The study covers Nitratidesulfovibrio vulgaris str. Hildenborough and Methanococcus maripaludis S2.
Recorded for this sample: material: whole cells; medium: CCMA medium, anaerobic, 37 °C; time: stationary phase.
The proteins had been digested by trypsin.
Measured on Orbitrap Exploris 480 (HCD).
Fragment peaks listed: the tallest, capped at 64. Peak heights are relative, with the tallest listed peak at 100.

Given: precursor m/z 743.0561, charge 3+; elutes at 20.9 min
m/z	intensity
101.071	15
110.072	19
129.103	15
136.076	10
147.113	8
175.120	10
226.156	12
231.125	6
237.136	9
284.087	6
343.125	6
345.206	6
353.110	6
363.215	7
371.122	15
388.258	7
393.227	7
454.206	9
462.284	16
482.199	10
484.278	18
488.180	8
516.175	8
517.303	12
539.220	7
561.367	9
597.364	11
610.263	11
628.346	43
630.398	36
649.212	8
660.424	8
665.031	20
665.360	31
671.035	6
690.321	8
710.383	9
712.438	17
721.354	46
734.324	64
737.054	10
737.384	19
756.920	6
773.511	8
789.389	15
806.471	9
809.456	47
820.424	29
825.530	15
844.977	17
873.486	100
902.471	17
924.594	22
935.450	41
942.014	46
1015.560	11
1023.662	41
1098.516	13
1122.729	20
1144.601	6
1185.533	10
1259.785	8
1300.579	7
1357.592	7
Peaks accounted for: 175.120 y1; 710.383 y6; 809.456 y14^2+; 844.977 y15^2+; 873.486 y16^2+; 942.014 y17^2+; 671.035 y18^3+; 482.199 b4; 539.220 b5; 610.263 b6; 628.346 b12-H2O^2+; 454.206 a4; 737.054 prec-H2O^3+; 737.384 prec-NH3^3+; 101.071 imm Q; 110.072 imm H; 136.076 imm Y
ID: SEQHGAPVIVVREDTYTVAR (fairly confident)
Modified residues: none; Molecular formula: C96H155N29O32; Precursor error: +3.2 ppm; Share of listed intensity explained: 35%; Backbone bonds with an ion: 7 of 19; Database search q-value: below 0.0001; Protein: DRTGG domain-containing protein (DVU_3031, Q726S5); Species: Nitratidesulfovibrio vulgaris; Measured neutral mass: 2226.146 Da; Stretches of unproven order: S1-E2, P7-D14, T15-A19